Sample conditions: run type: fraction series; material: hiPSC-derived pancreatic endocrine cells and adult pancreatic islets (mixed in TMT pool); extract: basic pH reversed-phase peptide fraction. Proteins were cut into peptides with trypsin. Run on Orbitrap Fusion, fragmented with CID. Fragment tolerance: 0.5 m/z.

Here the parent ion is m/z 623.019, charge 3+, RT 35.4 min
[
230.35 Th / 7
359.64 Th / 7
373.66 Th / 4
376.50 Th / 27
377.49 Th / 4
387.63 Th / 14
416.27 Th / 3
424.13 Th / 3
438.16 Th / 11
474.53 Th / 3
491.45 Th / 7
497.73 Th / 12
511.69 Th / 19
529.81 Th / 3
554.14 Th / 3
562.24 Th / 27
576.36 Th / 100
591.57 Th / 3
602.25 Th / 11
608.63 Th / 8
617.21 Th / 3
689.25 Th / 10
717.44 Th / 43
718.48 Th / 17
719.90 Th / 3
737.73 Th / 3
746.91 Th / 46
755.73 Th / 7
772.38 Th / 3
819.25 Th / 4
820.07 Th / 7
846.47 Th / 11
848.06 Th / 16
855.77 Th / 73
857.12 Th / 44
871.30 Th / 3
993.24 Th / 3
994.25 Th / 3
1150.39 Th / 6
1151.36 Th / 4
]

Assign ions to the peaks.
376.50 (y1), 491.45 (y2), 717.44 (y4), 846.47 (y5), 497.73 (y6 2+), 387.63 (b3 2+), 438.16 (b4 2+), 511.69 (b5 2+), 689.25 (b8 2+), 602.25 (y3-H2O), 617.21 (precursor-H2O 3+), 377.49 (y1 isotope), 718.48 (y4 isotope)

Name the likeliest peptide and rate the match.
[+229.1629]-GK[+229.1629]ETFEPEDK[+229.1629] - 0.99

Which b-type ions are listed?
b3, b4, b5 and b8.

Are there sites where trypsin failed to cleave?
Total missed: 1 (after K2).

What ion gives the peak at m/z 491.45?
The annotation at m/z 491.45 is y2, which stands for the last 2 residues (DK), charge 1+.